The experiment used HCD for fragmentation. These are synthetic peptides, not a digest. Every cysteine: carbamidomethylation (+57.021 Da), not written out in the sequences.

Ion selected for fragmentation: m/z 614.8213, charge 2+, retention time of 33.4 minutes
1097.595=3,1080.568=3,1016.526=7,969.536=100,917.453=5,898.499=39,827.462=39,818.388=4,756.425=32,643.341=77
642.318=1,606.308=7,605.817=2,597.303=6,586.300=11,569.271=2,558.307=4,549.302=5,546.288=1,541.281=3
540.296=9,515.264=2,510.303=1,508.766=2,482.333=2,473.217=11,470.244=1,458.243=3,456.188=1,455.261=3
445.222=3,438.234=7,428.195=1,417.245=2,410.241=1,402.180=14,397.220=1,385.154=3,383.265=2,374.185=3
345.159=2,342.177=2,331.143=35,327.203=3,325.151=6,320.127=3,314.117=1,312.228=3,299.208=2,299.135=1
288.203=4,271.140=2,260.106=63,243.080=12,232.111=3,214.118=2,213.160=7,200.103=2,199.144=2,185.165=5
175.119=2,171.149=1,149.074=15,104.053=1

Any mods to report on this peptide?
None to report.

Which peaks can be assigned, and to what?
175.119 y1; 288.203 y2; 417.245 y3; 546.288 y4; 643.341 y5; 756.425 y6; 827.462 y7; 898.499 y8; 969.536 y9; 1097.595 y10; 549.302 y10++; 260.106 b2; 331.143 b3; 402.180 b4; 473.217 b5; 586.300 b6; 1080.568 y10-NH3; 540.296 y10-H2O++; 243.080 b2-NH3; 314.117 b3-NH3; 385.154 b4-NH3; 456.188 b5-NH3; 569.271 b6-NH3; 232.111 a2; 374.185 a4; 445.222 a5; 558.307 a6; 605.817 p-H2O++; 606.308 p-NH3++; 200.103 QA internal; 214.118 AAA internal; 271.140 QAA internal; 327.203 AAAL internal; 342.177 QAAA internal; 104.053 Imm-M

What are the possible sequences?
MQAAALPEEIR (99%)
Apparently also in the isolation window: LVVVDENDVVK, 2+, precursor 614.84. Ions: 213.160 b2; 312.228 b3; 818.388 y7; 917.453 y8; 1016.526 y9